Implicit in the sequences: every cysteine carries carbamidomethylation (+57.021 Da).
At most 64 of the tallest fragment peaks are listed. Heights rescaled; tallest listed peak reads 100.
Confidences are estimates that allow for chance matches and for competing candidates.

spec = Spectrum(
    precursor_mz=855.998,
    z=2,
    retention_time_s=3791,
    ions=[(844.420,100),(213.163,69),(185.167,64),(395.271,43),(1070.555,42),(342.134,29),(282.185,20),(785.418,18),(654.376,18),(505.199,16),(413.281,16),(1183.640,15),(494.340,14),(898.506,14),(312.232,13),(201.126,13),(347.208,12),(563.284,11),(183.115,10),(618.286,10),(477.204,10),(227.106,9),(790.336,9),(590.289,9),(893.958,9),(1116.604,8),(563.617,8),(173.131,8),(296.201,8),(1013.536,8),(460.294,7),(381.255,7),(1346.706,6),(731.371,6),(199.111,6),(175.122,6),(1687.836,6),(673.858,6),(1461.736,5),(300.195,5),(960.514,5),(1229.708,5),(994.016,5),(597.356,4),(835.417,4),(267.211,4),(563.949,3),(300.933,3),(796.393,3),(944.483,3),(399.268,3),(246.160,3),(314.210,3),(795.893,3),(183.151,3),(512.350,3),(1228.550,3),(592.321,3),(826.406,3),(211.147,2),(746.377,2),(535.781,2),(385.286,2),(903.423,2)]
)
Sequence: IASPILGVTLALEEER - very low, 25%
Neutral mass: 1709.981 Da
Peak identities: y1 (175.12), y6 (746.38), y8 (960.51), y10 (1116.60)

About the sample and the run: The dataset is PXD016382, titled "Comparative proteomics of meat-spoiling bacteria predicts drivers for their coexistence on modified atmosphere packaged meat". Proteins were proteolysed with trypsin. How were the spectra acquired? On Q Exactive HF-X, using HCD.